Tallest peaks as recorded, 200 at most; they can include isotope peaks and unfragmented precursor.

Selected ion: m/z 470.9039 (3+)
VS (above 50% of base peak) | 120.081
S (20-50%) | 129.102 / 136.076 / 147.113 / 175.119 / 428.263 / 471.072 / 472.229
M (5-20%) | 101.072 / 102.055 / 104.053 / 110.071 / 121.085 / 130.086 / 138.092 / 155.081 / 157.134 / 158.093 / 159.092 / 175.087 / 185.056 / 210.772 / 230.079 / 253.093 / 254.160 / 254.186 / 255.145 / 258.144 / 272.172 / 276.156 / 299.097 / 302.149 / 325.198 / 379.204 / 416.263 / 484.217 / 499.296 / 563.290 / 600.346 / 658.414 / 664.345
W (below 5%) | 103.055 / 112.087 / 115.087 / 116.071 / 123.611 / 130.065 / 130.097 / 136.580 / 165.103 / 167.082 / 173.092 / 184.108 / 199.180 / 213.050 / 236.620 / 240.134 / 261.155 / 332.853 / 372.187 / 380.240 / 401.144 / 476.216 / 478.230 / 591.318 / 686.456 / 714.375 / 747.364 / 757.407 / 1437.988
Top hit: RPAM[+15.9949]FQTM[+15.9949]QLR
Assignment confidence: firm, 99%
Chemical formula: C59H99N19O17S2; Mass error: -0.6 ppm; Share of listed intensity explained: 34%; Cleavages seen: 7 of 10; Protein: Aspartate--tRNA(Asp/Asn) ligase (aspS, O32038); Species: Bacillus subtilis
Labelled peaks:
m/z 175.119: y1
m/z 416.263: y3
m/z 563.290: y4
m/z 664.345: y5
m/z 254.160: b2
m/z 325.198: b3
m/z 236.620: b4²⁺
m/z 747.364: b6
m/z 158.093: y1-NH3
m/z 499.296: y4-CH4SO
m/z 600.346: y5-CH4SO
m/z 101.072: imm. Q
m/z 104.053: imm. M
m/z 112.087: imm. R-NH3
m/z 120.081: imm. F
m/z 121.085: imm. F M+1

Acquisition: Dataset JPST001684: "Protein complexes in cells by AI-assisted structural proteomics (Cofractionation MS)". The origin of the sample is Bacillus subtilis subsp. subtilis str. 168. The sample: strain: 168. Digestion: trypsin. Analysis was carried out on Q Exactive.